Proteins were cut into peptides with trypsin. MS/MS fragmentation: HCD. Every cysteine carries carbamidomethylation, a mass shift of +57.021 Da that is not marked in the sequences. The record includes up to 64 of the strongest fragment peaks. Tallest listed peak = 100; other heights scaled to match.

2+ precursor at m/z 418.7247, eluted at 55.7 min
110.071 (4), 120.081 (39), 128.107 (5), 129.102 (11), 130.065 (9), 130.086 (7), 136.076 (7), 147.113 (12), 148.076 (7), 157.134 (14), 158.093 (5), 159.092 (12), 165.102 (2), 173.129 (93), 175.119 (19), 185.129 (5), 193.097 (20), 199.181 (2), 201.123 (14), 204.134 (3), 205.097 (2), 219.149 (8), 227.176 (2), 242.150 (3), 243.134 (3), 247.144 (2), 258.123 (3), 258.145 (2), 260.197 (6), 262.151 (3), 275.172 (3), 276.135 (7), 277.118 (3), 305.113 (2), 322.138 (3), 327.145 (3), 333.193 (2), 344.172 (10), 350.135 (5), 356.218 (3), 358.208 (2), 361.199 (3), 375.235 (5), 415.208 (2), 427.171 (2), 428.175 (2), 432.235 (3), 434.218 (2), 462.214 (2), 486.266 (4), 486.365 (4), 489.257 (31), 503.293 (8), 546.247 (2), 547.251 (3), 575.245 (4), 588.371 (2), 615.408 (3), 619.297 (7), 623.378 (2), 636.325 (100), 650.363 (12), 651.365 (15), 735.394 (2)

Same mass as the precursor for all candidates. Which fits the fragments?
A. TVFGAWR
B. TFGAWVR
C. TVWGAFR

Selected: A, TVFGAWR. Matches (b and y ions) = 7 for A, 2 for B and 4 for C.

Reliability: secure, 99%
Fragment matches: y5 at 636.325, a2 at 173.129, imm F at 120.081, y4 at 489.257, y1 at 175.119, b2 at 201.123, imm W at 159.092, y2-NH3 at 344.172, internal VF-CO at 219.149, y5-NH3 at 619.297, internal FGA at 276.135, y1-NH3 at 158.093, y2 at 361.199, internal AW at 258.123, y3 at 432.235, y3-NH3 at 415.208, y6 at 735.394, internal FGAW at 462.214, internal VF at 247.144, internal FG at 205.097